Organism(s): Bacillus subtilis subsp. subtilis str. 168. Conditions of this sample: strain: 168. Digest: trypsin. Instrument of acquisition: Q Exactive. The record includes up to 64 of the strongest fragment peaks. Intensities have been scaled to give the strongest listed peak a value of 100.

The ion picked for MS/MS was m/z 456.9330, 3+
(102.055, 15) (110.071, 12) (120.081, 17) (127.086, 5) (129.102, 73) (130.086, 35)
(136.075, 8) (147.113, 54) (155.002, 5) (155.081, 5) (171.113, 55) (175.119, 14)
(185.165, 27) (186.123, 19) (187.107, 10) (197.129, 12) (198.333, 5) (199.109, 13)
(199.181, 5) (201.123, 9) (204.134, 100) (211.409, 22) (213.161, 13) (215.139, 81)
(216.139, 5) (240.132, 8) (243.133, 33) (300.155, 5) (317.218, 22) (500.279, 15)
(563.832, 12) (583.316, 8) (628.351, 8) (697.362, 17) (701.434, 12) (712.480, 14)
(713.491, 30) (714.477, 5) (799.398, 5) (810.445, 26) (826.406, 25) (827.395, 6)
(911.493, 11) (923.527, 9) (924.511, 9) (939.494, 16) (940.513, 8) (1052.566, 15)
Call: IEITRPDNIIGK
Reliability: very high, 99%
PTMs: none
Monoisotopic mass: 1367.7773 Da
Precursor mass error: -0.1 ppm
Bond coverage: 6 of 11
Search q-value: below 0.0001
Organism: Bacillus subtilis
Neutral mass: 1367.777 Da
Assignments:
y1: 147.113
y2: 204.134
y3: 317.218
y10^2: 563.832
y11^2: 628.351
b2: 243.133
b8: 939.494
b9: 1052.566
y1-H2O: 129.102
y1-NH3: 130.086
y2-H2O: 186.123
y2-NH3: 187.107
a2: 215.139
a8: 911.493
int. IG: 171.113
int. EITR: 500.279
imm. E: 102.055